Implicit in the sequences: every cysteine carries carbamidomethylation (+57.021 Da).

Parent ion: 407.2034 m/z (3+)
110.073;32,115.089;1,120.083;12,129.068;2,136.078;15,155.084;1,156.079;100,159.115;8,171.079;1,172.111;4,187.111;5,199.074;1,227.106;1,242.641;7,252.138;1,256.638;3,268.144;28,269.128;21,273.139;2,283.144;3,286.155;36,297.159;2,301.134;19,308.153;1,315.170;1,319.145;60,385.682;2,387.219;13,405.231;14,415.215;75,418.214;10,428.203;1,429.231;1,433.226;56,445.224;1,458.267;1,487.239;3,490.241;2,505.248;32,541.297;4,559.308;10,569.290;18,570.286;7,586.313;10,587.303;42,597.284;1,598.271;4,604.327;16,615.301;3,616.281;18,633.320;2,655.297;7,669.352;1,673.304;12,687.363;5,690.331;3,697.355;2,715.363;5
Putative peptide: ERFPGQSVYH 99%
Mods: none; Elemental formula: C55H78N16O16; Monoisotopic mass: 1218.5782 Da; Matched intensity: 88%; Bonds covered: 8 of 9; Organism: Homo sapiens; Observed mass: 1218.588 Da
Peak identities:
m/z 110.073: imm(H)
m/z 120.083: imm(F)
m/z 136.078: imm(Y)
m/z 155.084: int(PG)
m/z 156.079: y1
m/z 159.115: int(SV-CO)
m/z 187.111: int(SV)
m/z 256.638: b4-H2O++
m/z 268.144: b2-H2O
m/z 269.128: b2-NH3
m/z 283.144: int(PGQ)
m/z 286.155: b2
m/z 297.159: int(QSV-H2O)
m/z 301.134: y2-H2O
m/z 308.153: y5-H2O++
m/z 315.170: int(QSV)
m/z 319.145: y2
m/z 385.682: y7-NH3++
m/z 405.231: a3
m/z 415.215: b3-H2O
m/z 418.214: y3
m/z 433.226: b3
m/z 487.239: y4-H2O
m/z 505.248: y4
m/z 559.308: a5
m/z 569.290: b5-H2O
m/z 587.303: b5
m/z 615.301: y5-H2O
m/z 616.281: y5-NH3
m/z 673.304: y6-NH3
m/z 687.363: a6
m/z 690.331: y6
m/z 697.355: b6-H2O
m/z 715.363: b6

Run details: Material from Homo sapiens was analysed. The technique used to fragment the peptides was HCD.